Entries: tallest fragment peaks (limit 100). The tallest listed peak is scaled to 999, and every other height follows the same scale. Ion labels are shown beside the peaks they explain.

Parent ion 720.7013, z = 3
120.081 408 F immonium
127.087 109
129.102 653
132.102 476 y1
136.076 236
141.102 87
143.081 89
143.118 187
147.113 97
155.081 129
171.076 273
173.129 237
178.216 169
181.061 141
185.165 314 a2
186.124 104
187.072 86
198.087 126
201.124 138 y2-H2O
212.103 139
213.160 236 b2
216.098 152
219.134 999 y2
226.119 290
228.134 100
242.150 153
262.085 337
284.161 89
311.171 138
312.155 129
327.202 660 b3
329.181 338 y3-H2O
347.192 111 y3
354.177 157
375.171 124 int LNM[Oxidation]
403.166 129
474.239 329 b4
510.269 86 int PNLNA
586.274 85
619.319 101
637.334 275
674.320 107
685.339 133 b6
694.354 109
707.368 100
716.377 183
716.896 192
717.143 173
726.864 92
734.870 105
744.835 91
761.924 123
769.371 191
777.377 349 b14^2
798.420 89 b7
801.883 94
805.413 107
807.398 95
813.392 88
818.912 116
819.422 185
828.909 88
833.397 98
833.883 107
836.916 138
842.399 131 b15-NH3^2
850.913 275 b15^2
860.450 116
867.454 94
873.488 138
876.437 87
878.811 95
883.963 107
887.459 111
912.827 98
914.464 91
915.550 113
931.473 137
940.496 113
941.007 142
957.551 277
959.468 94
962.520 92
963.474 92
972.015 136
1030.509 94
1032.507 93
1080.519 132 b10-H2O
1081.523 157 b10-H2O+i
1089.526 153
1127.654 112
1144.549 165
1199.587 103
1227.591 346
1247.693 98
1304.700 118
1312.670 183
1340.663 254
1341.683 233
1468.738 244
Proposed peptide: VLNM[Oxidation]PNLNADQRNGFIQSL
Estimated confidence: confident
Elemental formula: C92H150N28O30S
Calculated monoisotopic mass: 2159.0793 Da
Mass error: +1.3 ppm
Share of listed intensity explained: 32%
Protein match: Immunoglobulin G-binding protein A (spa, P38507)
Taxon: Staphylococcus aureus

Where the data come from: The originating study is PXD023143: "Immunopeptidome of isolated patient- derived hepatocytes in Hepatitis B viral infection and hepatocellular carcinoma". Species sampled: Homo sapiens. Which protease was used? None; the peptides were measured undigested. Spectra were acquired by HCD fragmentation; the instrument was Orbitrap Fusion Lumos.